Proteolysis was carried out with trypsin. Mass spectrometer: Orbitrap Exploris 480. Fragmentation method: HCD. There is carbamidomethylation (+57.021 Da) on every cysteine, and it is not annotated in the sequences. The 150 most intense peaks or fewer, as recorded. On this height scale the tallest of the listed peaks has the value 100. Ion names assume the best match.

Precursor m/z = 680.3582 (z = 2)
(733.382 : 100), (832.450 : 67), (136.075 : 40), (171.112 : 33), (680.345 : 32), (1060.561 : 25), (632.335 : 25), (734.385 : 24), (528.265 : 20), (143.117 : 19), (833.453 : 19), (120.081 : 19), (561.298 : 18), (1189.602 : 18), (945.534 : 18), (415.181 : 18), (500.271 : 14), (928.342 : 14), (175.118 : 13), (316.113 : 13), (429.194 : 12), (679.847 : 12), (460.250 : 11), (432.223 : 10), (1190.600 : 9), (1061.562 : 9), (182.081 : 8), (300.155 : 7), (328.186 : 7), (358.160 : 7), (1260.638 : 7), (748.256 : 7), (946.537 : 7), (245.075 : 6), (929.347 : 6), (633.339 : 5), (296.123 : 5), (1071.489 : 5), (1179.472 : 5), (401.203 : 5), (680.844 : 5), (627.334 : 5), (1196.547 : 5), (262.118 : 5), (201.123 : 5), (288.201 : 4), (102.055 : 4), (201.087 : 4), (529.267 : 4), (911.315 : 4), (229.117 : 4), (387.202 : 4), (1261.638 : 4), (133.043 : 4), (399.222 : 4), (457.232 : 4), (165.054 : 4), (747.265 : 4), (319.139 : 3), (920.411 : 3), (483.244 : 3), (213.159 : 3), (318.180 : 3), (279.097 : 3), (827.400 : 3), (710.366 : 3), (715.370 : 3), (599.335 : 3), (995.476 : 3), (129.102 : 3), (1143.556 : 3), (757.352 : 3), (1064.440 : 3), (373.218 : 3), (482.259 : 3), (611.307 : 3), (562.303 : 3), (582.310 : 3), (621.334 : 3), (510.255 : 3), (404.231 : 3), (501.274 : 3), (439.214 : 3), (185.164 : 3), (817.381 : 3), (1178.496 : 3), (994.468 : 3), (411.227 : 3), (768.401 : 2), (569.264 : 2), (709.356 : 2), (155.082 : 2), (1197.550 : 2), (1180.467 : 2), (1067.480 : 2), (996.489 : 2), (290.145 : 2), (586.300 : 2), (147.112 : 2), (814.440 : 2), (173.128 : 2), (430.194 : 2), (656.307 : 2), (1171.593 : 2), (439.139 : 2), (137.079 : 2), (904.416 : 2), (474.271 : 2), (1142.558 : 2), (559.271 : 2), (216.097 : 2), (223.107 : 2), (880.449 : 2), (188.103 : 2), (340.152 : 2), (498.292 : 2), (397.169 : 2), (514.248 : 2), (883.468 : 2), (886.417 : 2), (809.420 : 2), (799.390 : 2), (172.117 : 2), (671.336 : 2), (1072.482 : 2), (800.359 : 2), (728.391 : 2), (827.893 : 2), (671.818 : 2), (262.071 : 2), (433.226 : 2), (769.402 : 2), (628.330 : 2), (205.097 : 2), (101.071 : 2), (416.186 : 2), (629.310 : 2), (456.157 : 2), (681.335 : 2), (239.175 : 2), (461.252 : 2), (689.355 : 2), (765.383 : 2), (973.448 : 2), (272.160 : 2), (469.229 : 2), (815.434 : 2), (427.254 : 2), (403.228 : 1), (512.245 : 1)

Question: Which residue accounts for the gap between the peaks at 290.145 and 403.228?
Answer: Spacing 113.083 -> leucine or isoleucine (L/I), residue mass 113.084.

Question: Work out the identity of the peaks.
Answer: 733.38 = y7; 832.45 = y8; 171.11 = b2; 1060.56 = y10; 632.34 = y6; 734.39 = y7 13C; 528.27 = b5; 143.12 = a2; 833.45 = y8 13C; 561.30 = y5; 1189.60 = y11; 945.53 = y9; 415.18 = b4; 500.27 = a5; 175.12 = y1; 316.11 = AED internal; 429.19 = AEDL internal; 460.25 = y4; 1190.60 = y11 13C; 1061.56 = y10 13C; 300.16 = b3; 328.19 = DLV internal; 358.16 = EDL internal; 1260.64 = y12; 946.54 = y9 13C; 245.08 = ED internal; 633.34 = y6 13C; 627.33 = b6; 201.12 = VT internal; 102.06 = immonium E; 201.09 = AE internal; 529.27 = b5 13C; 229.12 = DL internal; 1261.64 = y12 13C; 213.16 = LV internal; 710.37 = b7-H2O; 715.37 = y7-H2O; 599.34 = a6; 562.30 = y5 13C; 510.26 = b5-H2O; 501.27 = a5 13C; 185.16 = LV-CO internal; 290.15 = y2; 586.30 = y11-H2O++; 814.44 = y8-H2O; 173.13 = VT-CO internal; 430.19 = AEDL internal 13C; 1171.59 = y11-H2O; 340.15 = EDL-H2O internal; 397.17 = b4-H2O; 172.12 = b2 13C; 416.19 = b4 13C; 461.25 = y4 13C; 272.16 = a3; 403.23 = y3

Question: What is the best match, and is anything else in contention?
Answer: VAEDLVTATGLDR - 0.99
Looks chimeric with: LGFNPGSGSSCNY, charge 2, m/z 680.28; its peaks: 182.08 = y1; 296.12 = y2; 318.18 = b3; 432.22 = b4; 456.16 = y3; 817.38 = b9; 904.42 = b10; 928.34 = y9; 1064.44 = b11